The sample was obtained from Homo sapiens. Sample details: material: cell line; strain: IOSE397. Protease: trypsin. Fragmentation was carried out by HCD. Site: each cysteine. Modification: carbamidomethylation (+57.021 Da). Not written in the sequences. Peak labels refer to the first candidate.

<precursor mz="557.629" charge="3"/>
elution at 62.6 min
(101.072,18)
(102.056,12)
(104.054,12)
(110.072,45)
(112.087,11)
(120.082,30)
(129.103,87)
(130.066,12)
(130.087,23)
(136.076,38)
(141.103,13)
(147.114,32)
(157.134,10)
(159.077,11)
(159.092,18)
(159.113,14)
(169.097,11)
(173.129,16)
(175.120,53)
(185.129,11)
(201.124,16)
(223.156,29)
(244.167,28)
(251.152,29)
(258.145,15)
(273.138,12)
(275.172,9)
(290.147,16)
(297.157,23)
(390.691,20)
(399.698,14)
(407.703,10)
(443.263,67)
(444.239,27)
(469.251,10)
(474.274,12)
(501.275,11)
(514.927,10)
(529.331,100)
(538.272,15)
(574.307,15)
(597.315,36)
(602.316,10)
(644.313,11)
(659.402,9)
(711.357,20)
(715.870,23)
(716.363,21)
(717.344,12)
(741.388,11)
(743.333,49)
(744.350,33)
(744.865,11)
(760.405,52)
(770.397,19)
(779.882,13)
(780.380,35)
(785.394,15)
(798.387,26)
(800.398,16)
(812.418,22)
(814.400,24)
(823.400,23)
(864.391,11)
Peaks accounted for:
* 147.11 = y1 +K
* 275.17 = y2 +Q
* 443.26 = y4 +PA
* 574.31 = y5 +M
* 760.41 = y7 +SV
* 469.25 = b5
* 597.32 = b6 +Q
* 711.36 = b7 +N
* 798.39 = b8 +S
* 399.70 = b8^2
* 129.10 = y1-H2O
* 130.09 = y1-NH3
* 258.15 = y2-NH3
* 780.38 = b8-H2O
* 390.69 = b8-H2O^2
* 770.40 = a8
* 297.16 = internal-PAQ
* 101.07 = immonium Q
* 104.05 = immonium M
* 112.09 = immonium R-NH3
First choice: RPASGQNSISVMPAQK [99%]
PTMs: none | Chemical formula: C69H119N23O23S | Monoisotopic mass: 1669.8570 Da | Matched intensity: 37% | Cleavages seen: 9 of 15 | Organism: Homo sapiens | Observed mass: 1669.865 Da | Order not fixed by the main ion series: R1-G5, S10-V11, P13-A14